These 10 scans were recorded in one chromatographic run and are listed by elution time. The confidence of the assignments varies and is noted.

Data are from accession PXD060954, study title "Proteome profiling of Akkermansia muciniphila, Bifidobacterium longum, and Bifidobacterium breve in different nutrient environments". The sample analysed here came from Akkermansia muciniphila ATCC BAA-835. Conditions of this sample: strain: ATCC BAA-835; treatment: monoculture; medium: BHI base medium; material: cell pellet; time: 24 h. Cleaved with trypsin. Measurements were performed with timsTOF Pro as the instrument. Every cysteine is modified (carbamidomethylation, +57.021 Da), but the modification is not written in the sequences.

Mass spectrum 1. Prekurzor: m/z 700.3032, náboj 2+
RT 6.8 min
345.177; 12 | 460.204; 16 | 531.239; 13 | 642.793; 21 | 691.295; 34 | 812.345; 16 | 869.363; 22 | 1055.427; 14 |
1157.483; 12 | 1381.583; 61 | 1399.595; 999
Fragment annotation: 812.345 [y6]; 869.363 [y7 +G]; 1055.427 [y9 +DA]; 642.793 [y11^2+ +KT]; 345.177 [b3 +DKT]; 460.204 [b4 +D]; 531.239 [b5 +A]; 691.295 [precursor-18^2+]; 1399.595 [precursor]
Plausible peptides:
  DKTDAGMMDCKK, good
Share of listed intensity explained: 94%; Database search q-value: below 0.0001; Source protein: Elongation factor Ts (tsf, B2UPX5); Position in protein: 14-25

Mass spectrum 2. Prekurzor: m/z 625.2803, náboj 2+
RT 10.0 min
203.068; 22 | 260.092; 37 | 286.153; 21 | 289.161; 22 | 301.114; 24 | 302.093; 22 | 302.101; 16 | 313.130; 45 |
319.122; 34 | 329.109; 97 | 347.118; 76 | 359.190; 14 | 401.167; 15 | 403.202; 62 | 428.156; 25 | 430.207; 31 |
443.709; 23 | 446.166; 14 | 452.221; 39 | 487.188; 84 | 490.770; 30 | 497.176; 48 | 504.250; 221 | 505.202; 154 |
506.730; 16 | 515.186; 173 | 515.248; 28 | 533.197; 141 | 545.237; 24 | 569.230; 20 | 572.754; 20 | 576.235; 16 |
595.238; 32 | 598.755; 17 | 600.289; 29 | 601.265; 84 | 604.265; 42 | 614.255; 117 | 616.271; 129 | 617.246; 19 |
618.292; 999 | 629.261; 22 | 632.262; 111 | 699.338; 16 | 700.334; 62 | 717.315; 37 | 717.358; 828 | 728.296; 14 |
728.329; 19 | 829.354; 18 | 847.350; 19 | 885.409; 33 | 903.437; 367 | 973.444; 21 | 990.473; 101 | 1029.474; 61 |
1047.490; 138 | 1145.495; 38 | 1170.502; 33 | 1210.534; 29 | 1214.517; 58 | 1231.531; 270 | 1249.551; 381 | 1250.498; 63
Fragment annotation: 289.161 [y2 +NR]; 403.202 [y3 +N]; 504.250 [y4 +T]; 618.292 [y5 +N]; 717.358 [y6 +V]; 359.190 [y6^2+]; 903.437 [y7 +W]; 452.221 [y7^2+]; 990.473 [y8 +S]; 1047.490 [y9 +G]; 203.068 [b2 +SD]; 260.092 [b3 +G]; 347.118 [b4 +S]; 533.197 [b5 +W]; 632.262 [b6 +V]; 847.350 [b8 +NT]; 600.289 [y5-18]; 601.265 [y5-17]; 699.338 [y6-18]; 700.334 [y6-17]; 443.709 [y7-17^2+]; 973.444 [y8-17]; 1029.474 [y9-18]; 515.248 [y9-18^2+]; 1145.495 [y10-17]; 572.754 [y10-18^2+]; 329.109 [b4-18]; 515.186 [b5-18]; 614.255 [b6-18]; 728.296 [b7-18]; 829.354 [b8-18]; 319.122 [a4]; 505.202 [a5]; 604.265 [a6]; 616.271 [precursor-18^2+]; 1249.551 [precursor]; 286.153 [int. WV]; 430.207 [int. GSWV]; 446.166 [int. DGSW]
Plausible peptides:
  SDGSWVNTNNR, firm
Share of listed intensity explained: 83%; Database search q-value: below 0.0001; Source protein: Cycloartenol synthase-like protein (Amuc_0525, B2UNZ3); Position in protein: 356-366

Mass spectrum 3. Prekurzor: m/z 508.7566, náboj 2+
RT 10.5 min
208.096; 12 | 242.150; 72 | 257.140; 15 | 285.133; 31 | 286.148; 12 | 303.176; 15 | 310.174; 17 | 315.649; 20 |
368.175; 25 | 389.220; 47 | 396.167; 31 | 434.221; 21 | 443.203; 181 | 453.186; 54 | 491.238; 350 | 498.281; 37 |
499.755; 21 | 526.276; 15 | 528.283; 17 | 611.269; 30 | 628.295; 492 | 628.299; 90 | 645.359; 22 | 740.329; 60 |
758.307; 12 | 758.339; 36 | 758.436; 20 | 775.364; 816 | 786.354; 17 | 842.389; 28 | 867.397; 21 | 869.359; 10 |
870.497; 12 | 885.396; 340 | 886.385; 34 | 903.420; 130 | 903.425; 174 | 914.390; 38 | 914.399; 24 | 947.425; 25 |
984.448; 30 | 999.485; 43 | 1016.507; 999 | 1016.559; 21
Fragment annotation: 303.176 [y2 +QR]; 434.221 [y3 +M]; 491.238 [y4 +G]; 628.299 [y5 +H]; 775.364 [y6 +F]; 903.425 [y7 +Q]; 242.150 [b2 +IQ]; 389.220 [b3 +F]; 526.276 [b4 +H]; 842.389 [b7 +GMQ]; 286.148 [y2-17]; 611.269 [y5-17]; 758.339 [y6-17]; 886.385 [y7-17]; 498.281 [a4]; 499.755 [precursor-18^2+]; 1016.507 [precursor]
Plausible peptides:
  IQFHGMQR, firm
Share of listed intensity explained: 62%; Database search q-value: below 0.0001; Source protein: Phosphoribosylamine--glycine ligase (purD, B2UN65); Position in protein: 401-408

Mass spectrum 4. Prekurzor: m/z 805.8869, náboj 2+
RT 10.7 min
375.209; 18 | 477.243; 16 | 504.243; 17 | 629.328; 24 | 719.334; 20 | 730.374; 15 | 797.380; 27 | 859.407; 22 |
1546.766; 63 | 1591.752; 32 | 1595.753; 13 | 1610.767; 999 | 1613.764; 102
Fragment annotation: 629.328 [y6]; 730.374 [y7 +T]; 859.407 [y8 +E]; 375.209 [b3 +M[+15.9949]KV]; 504.243 [b4 +E]; 797.380 [precursor-17^2+]; 1610.767 [precursor]
Plausible peptides:
  M[+15.9949]KVETFETPQDAAK, good
Share of listed intensity explained: 82%; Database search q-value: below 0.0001; Source protein: Glucosamine-6-phosphate deaminase (nagB, B2UN29); Position in protein: 57-70

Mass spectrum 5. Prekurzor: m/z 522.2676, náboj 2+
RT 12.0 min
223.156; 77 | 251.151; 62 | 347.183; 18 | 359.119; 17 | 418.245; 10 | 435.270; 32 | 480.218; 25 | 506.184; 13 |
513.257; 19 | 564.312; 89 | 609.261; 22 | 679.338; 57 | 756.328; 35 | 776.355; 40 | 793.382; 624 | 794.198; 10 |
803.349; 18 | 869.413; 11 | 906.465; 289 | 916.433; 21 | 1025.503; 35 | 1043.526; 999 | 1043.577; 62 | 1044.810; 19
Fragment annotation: 435.270 [y3 +FIR]; 564.312 [y4 +E]; 679.338 [y5 +D]; 793.382 [y6 +N]; 906.465 [y7 +I]; 251.151 [b2 +HI]; 480.218 [b4 +ND]; 609.261 [b5 +E]; 756.328 [b6 +F]; 869.413 [b7 +I]; 418.245 [y3-17]; 776.355 [y6-17]; 347.183 [b3-18]; 223.156 [a2]; 513.257 [precursor-18^2+]; 1043.526 [precursor]; 359.119 [int. NDE]; 506.184 [int. NDEF]
Plausible peptides:
  HINDEFIR, firm
Share of listed intensity explained: 94%; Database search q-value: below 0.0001; Source protein: Alpha amylase catalytic region (Amuc_1812, B2UN19); Position in protein: 236-243

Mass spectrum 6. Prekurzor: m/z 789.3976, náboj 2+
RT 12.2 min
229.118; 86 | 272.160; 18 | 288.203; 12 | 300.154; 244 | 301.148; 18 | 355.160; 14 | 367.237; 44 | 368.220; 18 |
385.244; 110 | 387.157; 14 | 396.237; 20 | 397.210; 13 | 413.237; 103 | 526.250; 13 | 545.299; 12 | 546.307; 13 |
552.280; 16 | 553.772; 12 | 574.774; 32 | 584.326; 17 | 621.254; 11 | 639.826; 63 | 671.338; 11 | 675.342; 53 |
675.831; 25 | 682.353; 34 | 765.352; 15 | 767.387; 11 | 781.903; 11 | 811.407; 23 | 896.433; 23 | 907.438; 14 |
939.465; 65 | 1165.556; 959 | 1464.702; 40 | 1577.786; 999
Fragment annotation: 288.203 [y2 +IR]; 545.299 [y4 +EQ]; 682.353 [y5 +H]; 811.407 [y6 +E]; 939.465 [y8 +GA]; 1165.556 [y10 +PE]; 639.826 [y11^2+ +I]; 675.342 [y12^2+ +A]; 1464.702 [y13 +D]; 229.118 [b2 +ID]; 300.154 [b3 +A]; 413.237 [b4 +I]; 767.387 [b8]; 896.433 [b9 +E]; 526.250 [y9-17^2+]; 574.774 [y10-17^2+]; 272.160 [a3]; 385.244 [a4]; 1577.786 [precursor]; 355.160 [int. PEGA]; 397.210 [int. DAIP]
Plausible peptides:
  IDAIPEGAEHEQIR, firm
Share of listed intensity explained: 92%; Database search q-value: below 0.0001; Source protein: HlyC/CorC family transporter (Amuc_0380, B2UNA7); Position in protein: 228-241

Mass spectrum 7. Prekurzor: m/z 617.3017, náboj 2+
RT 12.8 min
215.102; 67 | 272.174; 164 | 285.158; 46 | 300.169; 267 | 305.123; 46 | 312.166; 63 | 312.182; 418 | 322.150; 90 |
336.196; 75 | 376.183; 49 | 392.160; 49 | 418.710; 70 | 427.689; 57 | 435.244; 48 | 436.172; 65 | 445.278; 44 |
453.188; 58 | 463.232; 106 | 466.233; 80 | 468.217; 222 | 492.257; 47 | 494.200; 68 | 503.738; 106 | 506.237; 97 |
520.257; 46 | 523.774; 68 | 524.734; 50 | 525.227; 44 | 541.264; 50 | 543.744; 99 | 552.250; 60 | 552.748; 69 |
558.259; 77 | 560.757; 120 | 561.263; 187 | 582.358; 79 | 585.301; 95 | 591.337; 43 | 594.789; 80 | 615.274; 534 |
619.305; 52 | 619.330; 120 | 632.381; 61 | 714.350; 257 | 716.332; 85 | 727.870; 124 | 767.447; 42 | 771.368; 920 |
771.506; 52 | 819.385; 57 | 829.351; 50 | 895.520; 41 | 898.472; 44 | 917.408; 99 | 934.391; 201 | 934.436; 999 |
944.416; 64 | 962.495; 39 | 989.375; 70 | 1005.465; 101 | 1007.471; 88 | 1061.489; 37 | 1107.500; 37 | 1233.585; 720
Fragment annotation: 312.182 [y2 +HR]; 615.274 [y5 +STD]; 714.350 [y6 +V]; 771.368 [y7 +G]; 934.436 [y8 +Y]; 560.757 [y9^2+ +W]; 300.169 [b2 +IW]; 463.232 [b3 +Y]; 520.257 [b4 +G]; 619.330 [b5 +V]; 917.408 [y8-17]; 552.250 [y9-17^2+]; 272.174 [a2]; 435.244 [a3]; 492.257 [a4]; 506.237 [int. WYGV]; 552.748 [y9-17^2+ 13C]
Plausible peptides:
  IWYGVSTDHR, firm
Share of listed intensity explained: 52%; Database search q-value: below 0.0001; Source protein: Uncharacterized protein (Amuc_0368, B2UN01); Position in protein: 117-126

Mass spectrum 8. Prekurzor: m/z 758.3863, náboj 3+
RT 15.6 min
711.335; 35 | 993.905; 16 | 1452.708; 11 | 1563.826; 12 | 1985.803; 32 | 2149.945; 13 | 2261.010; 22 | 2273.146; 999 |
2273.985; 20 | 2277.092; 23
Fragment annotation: 711.335 [b7]; 1452.708 [b13]; 2273.146 [precursor]
Plausible peptides:
  RAAAEPDNKELQEQLAQFSK, tentative

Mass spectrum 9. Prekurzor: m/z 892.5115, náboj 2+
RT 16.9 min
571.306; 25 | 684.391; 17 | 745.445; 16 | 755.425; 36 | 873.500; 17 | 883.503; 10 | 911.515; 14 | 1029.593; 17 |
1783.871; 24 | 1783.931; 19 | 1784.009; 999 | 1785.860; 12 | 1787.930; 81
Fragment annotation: 745.445 [y7]; 873.500 [y8 +Q]; 1029.593 [y10 +GV]; 571.306 [b5]; 684.391 [b6 +L]; 755.425 [b7 +A]; 911.515 [b9 +GV]; 883.503 [precursor-18^2+]; 1784.009 [precursor]
Plausible peptides:
  KAEEILAGVQPTVTSIK, good
Share of listed intensity explained: 89%; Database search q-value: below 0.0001; Source protein: Cell division protein FtsA (Amuc_1101, B2UR42); Position in protein: 383-399

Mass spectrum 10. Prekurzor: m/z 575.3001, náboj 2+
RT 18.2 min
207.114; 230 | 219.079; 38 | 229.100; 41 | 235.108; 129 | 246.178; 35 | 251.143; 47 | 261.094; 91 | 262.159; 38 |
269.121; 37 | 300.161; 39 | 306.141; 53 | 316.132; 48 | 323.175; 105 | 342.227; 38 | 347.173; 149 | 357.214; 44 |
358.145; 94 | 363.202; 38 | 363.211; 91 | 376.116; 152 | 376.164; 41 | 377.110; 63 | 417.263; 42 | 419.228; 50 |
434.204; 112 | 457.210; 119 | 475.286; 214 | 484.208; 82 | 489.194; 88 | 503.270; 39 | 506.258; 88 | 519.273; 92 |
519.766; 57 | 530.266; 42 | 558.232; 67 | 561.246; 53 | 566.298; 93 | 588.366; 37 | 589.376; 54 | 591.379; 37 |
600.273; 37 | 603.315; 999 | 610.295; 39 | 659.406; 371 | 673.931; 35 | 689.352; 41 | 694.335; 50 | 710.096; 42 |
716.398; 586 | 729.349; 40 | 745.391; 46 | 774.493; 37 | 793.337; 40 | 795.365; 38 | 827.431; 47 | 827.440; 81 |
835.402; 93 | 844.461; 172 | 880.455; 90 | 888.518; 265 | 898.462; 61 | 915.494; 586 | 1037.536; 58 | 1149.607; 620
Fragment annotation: 246.178 [y2 +VK]; 506.258 [y4 +ME]; 603.315 [y5 +P]; 716.398 [y6 +L]; 844.461 [y7 +Q]; 915.494 [y8 +A]; 235.108 [b2 +SF]; 306.141 [b3 +A]; 434.204 [b4 +Q]; 357.214 [y3-18]; 827.431 [y7-17]; 898.462 [y8-17]; 530.266 [b5-17]; 207.114 [a2]; 566.298 [precursor-18^2+]; 229.100 [int. PM]; 347.173 [int. FAQ]; 358.145 [int. PME]; 457.210 [int. PMEV]
Plausible peptides:
  SFAQLPMEVK, firm
Share of listed intensity explained: 49%; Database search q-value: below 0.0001; Source protein: dITP/XTP pyrophosphatase (Amuc_0959, B2UQQ6); Position in protein: 183-192